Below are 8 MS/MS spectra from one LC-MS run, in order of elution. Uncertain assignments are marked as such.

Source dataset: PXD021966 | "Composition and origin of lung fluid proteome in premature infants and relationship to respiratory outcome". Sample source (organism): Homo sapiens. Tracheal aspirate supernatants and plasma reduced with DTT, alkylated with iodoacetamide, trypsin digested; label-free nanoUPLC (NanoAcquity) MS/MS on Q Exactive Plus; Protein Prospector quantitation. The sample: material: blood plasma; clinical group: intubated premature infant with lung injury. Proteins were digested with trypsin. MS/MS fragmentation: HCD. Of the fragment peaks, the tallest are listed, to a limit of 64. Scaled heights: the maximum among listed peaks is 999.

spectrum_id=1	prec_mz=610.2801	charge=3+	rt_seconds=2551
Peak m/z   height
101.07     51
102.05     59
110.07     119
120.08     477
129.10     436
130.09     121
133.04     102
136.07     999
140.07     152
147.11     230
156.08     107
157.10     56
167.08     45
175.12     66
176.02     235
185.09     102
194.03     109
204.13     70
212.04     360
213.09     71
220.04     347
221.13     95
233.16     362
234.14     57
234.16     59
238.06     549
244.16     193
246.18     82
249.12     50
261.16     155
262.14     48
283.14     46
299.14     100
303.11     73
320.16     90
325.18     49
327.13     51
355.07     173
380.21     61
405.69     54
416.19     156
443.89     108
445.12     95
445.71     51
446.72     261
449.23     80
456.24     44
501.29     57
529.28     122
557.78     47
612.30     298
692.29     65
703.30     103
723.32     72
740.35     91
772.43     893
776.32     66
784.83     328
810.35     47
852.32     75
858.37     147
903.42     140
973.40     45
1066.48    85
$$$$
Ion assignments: y1 = 147.11, y2 = 204.13, y5 = 449.23, y12(2+) = 703.30, y13(2+) = 784.83, y14(2+) = 858.37, b2 = 261.16, y1-H2O = 129.10, y1-NH3 = 130.09, y13-NH3(2+) = 776.32, a2 = 233.16, immonium Q = 101.07, immonium H = 110.07, immonium F = 120.08, immonium Y = 136.07
Sequence: IFYNQQNH(cam)YDGSTGK (30%)

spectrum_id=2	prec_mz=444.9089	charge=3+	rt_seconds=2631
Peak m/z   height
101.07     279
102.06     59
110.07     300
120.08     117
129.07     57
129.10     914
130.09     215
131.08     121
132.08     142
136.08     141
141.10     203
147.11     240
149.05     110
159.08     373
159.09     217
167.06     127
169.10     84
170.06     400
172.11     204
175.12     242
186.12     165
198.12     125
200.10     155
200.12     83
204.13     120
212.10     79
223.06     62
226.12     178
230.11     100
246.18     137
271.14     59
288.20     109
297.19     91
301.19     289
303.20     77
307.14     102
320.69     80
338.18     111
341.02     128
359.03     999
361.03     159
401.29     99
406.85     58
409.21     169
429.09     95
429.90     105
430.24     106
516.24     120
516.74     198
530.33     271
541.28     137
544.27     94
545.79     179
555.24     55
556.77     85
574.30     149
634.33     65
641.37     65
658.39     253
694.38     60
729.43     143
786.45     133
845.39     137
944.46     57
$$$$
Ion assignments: y1 = 147.11, y2 = 246.18, y8(2+) = 574.30, b2 = 186.12, b8(2+) = 544.27, y1-H2O = 129.10, y1-NH3 = 130.09, b2-NH3 = 169.10, immonium E = 102.06, immonium F = 120.08, immonium W = 159.09
Sequence: GKWE(cam)RPFEVK (20%); GKWERPFE(cam)VK (20%)

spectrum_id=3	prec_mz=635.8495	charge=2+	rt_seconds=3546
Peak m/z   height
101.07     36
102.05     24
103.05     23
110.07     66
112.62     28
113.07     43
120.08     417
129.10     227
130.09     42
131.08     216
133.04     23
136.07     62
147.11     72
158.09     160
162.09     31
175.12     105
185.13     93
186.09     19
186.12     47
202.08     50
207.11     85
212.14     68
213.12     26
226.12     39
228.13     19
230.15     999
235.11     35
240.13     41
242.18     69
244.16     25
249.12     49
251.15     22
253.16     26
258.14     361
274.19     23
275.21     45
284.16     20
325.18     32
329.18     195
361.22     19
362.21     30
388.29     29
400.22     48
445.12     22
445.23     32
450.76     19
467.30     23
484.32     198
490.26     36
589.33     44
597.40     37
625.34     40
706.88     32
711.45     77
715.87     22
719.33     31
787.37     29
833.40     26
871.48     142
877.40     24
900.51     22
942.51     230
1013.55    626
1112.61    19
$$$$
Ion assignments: y1 = 175.12, y2 = 274.19, y4 = 484.32, y5 = 597.40, y6 = 711.45, y7 = 871.48, y8 = 942.51, y9 = 1013.55, y10 = 1112.61, b2 = 258.14, b3 = 329.18, b4 = 400.22, b7 = 787.37, y1-NH3 = 158.09, y4-NH3 = 467.30, b2-H2O = 240.13, a1 = 131.08, a2 = 230.15, int(NL) = 228.13, int(NLP) = 325.18, immonium C(cam) = 133.04
Sequence: (cam)-TVAAC(cam)NLPIVR (75%)

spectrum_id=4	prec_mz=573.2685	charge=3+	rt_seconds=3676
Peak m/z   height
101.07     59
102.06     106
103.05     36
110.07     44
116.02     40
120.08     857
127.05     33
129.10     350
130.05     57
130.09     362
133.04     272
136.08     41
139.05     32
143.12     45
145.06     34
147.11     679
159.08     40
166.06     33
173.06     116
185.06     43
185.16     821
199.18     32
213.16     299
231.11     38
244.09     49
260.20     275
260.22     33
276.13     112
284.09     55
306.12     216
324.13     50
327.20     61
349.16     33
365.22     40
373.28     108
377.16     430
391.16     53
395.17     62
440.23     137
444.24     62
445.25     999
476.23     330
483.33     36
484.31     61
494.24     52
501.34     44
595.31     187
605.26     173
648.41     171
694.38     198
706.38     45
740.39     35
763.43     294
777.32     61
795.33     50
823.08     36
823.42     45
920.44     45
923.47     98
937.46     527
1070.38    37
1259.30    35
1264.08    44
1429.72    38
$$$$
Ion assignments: y1 = 147.11, y2 = 260.20, y3 = 373.28, y4 = 501.34, y5 = 648.41, y6 = 763.43, y7 = 923.47, b2 = 324.13, b3 = 395.17, b4 = 494.24, b7 = 795.33, y1-H2O = 129.10, y1-NH3 = 130.09, y4-H2O = 483.33, y4-NH3 = 484.31, b2-H2O = 306.12, b3-H2O = 377.16, b4-H2O = 476.23, b5-H2O = 605.26, b7-H2O = 777.32, a1 = 102.06, int(GD-CO) = 145.06, int(GD) = 173.06, int(FQ) = 276.13, int(DFQ) = 391.16, immonium Q = 101.07, immonium H = 110.07, immonium F = 120.08, immonium C(cam) = 133.04
Sequence: EH(cam)AVEGDC(cam)DFQLLK (50%); (cam)-EHAVEGDC(cam)DFQLLK (15%); E(cam)HAVEGDC(cam)DFQLLK (5%)

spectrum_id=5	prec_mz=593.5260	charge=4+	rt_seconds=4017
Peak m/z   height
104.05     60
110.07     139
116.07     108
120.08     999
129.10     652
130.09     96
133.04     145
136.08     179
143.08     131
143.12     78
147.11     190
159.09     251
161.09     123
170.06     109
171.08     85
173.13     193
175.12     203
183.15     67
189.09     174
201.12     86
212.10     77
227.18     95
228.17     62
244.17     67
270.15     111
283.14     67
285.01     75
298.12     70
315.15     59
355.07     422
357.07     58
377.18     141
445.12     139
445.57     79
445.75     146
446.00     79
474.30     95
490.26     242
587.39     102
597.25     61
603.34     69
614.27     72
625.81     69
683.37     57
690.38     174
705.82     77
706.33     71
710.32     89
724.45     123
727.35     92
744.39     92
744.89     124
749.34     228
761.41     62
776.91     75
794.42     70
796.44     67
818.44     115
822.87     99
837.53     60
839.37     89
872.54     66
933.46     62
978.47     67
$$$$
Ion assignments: y1 = 175.12, y7 = 933.46, y10(2+) = 625.81, y11(2+) = 705.82, y12(2+) = 749.34, y13(2+) = 822.87, b2 = 315.15, b5 = 614.27, b6 = 727.35, b2-NH3 = 298.12, b5-NH3 = 597.25, b6-NH3 = 710.32, immonium M = 104.05, immonium H = 110.07, immonium F = 120.08, immonium C(cam) = 133.04, immonium W = 159.09
Sequence: WQQGNIFSC(cam)SVMHEALH(cam)NR (15%); WQQGNIFSC(cam)SVMH(cam)EALHNR (15%)

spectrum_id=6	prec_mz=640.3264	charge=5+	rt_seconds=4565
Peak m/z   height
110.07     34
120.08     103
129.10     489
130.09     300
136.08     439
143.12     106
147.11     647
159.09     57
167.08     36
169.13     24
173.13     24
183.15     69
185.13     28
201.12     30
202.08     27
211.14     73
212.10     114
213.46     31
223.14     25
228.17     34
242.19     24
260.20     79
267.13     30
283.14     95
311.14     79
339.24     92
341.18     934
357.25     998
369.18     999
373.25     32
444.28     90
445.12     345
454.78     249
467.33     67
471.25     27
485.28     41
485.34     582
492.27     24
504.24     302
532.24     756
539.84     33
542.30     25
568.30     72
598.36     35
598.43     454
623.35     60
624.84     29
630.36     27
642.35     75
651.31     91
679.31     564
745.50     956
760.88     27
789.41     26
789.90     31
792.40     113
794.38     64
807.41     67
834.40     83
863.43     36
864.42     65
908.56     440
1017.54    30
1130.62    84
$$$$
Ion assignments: y1 = 147.11, y4 = 492.27, y7 = 864.42, y10(2+) = 568.30, y11(2+) = 624.84, b2 = 228.17, b5 = 485.28, b6 = 598.36, b15(2+) = 760.88, b16(2+) = 834.40, y1-H2O = 129.10, y1-NH3 = 130.09, b2-NH3 = 211.14, immonium H = 110.07
Sequence: KVADALTNAVAHVDDM(ox)PNALSALSD(cam)LHAHK (10%); KVADALTNAVAHVDDM(ox)PNALSALSDLHAH(cam)K (10%); KVADALTNAVAHVDDM(ox)PNALSALSDLH(cam)AHK (10%)

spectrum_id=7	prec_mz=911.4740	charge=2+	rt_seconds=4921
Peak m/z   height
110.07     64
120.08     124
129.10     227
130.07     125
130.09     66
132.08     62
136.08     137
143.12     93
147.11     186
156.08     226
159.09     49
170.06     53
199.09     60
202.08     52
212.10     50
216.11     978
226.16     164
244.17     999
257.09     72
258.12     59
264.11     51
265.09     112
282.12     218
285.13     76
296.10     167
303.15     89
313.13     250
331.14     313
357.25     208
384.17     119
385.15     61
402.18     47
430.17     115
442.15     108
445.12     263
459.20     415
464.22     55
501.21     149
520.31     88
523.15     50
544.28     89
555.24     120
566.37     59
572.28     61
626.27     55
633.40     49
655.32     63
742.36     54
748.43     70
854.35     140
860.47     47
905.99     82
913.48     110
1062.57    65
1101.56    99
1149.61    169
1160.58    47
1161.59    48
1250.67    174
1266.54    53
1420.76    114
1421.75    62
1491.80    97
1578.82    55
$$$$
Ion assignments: y1 = 147.11, y2 = 244.17, y3 = 357.25, y4 = 520.31, y5 = 633.40, y6 = 748.43, y9 = 1062.57, y10 = 1149.61, y11 = 1250.67, y13 = 1420.76, y14 = 1491.80, b2 = 331.14, b3 = 402.18, b4 = 459.20, b5 = 572.28, y1-H2O = 129.10, y1-NH3 = 130.09, y2-H2O = 226.16, b2-H2O = 313.13, b3-H2O = 384.17, b6-H2O = 655.32, b7-H2O = 742.36, a1 = 216.11, a2 = 303.15, a5 = 544.28, immonium Y = 136.08, immonium W = 159.09
Sequence: (cam)-WSAGLTSSQVDLYIPK (70%)

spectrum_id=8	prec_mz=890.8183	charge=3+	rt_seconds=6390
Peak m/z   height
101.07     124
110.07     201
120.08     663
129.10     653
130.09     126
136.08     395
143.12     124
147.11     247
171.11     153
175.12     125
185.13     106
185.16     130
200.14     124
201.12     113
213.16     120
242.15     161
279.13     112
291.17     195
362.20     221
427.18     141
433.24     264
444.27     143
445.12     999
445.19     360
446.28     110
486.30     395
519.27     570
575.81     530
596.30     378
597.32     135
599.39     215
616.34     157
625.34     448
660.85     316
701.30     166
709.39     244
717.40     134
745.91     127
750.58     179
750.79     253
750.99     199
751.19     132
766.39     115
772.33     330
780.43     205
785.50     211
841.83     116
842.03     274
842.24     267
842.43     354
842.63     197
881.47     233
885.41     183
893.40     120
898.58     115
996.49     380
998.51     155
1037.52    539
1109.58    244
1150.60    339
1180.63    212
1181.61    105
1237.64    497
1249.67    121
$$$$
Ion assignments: y1 = 147.11, y3 = 291.17, y4 = 362.20, y5 = 433.24, y6 = 596.30, y7 = 709.39, y8 = 780.43, y9 = 881.47, y10 = 996.49, y11 = 1109.58, y12 = 1180.63, y13 = 1237.64, b9 = 1037.52, b9(2+) = 519.27, b10 = 1150.60, b10(2+) = 575.81, b11 = 1249.67, b11(2+) = 625.34, b12(2+) = 660.85, b13(2+) = 717.40, b14(2+) = 745.91, y1-H2O = 129.10, y1-NH3 = 130.09, b11-H2O(2+) = 616.34, int(VA-CO) = 143.12, int(VA) = 171.11, int(LA) = 185.13, int(LV-CO) = 185.16, int(SL) = 201.12, int(LV) = 213.16, int(ALG) = 242.15, immonium H = 110.07, immonium Y = 136.08
Sequence: LH(cam)LETDSLALVALGALDTALYAAGSK (45%); (cam)-LHLETDSLALVALGALDTALYAAGSK (25%); LHLE(cam)TDSLALVALGALDTALYAAGSK (5%)